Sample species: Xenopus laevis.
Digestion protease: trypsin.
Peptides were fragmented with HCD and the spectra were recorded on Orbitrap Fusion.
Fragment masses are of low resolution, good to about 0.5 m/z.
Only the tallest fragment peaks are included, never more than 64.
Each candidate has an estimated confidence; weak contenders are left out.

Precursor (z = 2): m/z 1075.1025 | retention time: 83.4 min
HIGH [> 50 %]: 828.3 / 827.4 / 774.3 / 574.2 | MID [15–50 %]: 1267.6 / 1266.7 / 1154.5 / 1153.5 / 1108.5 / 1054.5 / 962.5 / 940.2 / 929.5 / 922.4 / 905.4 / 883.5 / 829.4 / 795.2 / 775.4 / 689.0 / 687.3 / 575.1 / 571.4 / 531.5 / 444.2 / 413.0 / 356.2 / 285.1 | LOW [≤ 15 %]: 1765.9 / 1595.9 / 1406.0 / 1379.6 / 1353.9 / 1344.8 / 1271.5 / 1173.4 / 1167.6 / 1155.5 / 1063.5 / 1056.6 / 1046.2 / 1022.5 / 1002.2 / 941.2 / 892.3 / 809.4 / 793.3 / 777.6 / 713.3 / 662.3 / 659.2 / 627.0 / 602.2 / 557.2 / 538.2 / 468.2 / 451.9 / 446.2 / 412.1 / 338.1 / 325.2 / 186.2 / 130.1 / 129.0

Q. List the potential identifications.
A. VANVGNTNLLVNIPQASPSLK (very strong, 99%)

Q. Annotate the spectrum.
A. y1-H2O at 129.0, b3 at 285.1, a4 at 356.2, y4 at 444.2, b6-NH3 at 538.2, y6 at 602.2, y7-NH3 at 713.3, y8-H2O at 809.4, y8 at 827.4, b9 or y17++ at 883.5, y9-H2O at 922.4, y10 at 1054.5, y11 at 1153.5, y11 M+1 at 1154.5, y12 at 1266.7, y12 M+1 at 1267.6, y13 at 1379.6, y17 at 1765.9